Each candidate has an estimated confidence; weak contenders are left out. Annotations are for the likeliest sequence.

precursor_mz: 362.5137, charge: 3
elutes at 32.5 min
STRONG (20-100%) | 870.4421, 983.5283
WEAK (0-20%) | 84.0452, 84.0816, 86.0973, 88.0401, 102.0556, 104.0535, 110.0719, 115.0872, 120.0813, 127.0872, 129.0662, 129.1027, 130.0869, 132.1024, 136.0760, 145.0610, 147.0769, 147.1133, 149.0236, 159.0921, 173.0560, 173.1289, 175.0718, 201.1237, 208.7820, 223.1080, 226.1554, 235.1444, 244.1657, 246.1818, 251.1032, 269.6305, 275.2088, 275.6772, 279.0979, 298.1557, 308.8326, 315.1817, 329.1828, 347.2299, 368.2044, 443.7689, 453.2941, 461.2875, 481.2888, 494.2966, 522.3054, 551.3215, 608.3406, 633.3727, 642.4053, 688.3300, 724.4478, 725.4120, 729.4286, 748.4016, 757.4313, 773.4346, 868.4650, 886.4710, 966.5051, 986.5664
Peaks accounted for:
84.0816: imm. K-17
88.0401: imm. D
129.1027: y1-18
130.0869: y1-17
136.0760: imm. Y
147.0769: a2
147.1133: y1
159.0921: imm. W
175.0718: b2
275.2088: y2
461.2875: y3
633.3727: y5
748.4016: y6
Candidate: SSYDTAWKK
How sure: 90%
Modified residues: none; Calculated monoisotopic mass: 1084.5189 Da; Explained intensity: 22%; Bonds covered: 6 of 8; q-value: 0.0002; Protein: Serine/threonine-protein kinase SMG1 (SMG1, Q96Q15); Measured neutral mass: 1084.519 Da; Order not shown by the fragments: T5-A6

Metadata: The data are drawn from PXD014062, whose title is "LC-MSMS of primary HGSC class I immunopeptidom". Sample origin: Homo sapiens. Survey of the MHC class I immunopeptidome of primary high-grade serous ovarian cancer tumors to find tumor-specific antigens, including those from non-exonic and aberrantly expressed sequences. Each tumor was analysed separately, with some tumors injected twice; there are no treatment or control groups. Conditions of this sample: material: ovarian tumor tissue; clinical group: high-grade serous ovarian carcinoma; extract: MHC class I immunoprecipitated peptides (W6/32). The workflow contained no protease digestion step. The instrument was Q Exactive HF.